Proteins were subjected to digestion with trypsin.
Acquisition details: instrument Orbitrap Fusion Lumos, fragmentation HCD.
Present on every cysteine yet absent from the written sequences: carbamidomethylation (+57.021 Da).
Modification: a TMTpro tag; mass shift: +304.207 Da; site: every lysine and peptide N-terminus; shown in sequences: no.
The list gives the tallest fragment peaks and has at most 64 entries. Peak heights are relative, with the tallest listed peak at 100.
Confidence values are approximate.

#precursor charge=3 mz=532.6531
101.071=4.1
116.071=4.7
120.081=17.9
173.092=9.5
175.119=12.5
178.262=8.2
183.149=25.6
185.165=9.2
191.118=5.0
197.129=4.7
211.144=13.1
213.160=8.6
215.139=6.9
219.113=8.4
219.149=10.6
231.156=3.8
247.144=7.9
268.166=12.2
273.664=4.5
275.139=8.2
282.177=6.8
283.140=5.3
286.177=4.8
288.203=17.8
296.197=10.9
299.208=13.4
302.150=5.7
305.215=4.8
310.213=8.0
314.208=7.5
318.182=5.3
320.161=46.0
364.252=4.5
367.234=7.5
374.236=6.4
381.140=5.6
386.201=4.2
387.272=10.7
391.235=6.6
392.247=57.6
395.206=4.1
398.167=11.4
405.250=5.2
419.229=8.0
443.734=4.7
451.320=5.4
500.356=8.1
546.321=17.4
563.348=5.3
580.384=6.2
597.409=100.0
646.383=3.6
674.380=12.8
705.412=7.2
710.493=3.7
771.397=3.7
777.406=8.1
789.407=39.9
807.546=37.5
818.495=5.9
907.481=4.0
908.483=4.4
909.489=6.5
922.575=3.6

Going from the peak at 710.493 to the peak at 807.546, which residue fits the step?
Delta = 97.053; match: proline (P) (residue mass 97.053).

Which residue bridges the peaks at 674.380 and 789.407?
Observed 115.027, residue mass 115.027, matched to aspartate (D).

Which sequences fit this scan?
{"SPGQDPIPIVLR": "high, 99%"}

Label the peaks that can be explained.
101.071,immonium Q
175.119,y1
183.149,int PI-CO
185.165,int IV-CO
211.144,int PI
213.160,int IV
283.140,int PGQ
288.203,y2
299.208,y5^2+
305.215,tag ion
310.213,int PIV
364.252,a1
387.272,y3
392.247,b1
398.167,int PGQD
500.356,y4
546.321,b3
580.384,y5-NH3
597.409,y5
646.383,a4
674.380,b4
710.493,y6
771.397,b5-H2O
789.407,b5
807.546,y7
922.575,y8

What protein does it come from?
Rho GTPase-activating protein 1 (Arhgap1, Q5FWK3), residues 253 to 264.

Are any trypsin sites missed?
The peptide contains none.

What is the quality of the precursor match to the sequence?
Computed m/z 532.6529, giving +0.5 ppm error.

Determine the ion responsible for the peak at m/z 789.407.
The peak at m/z 789.407 comes from b5, that is, the first 5 residues (SPGQD), charge 1+.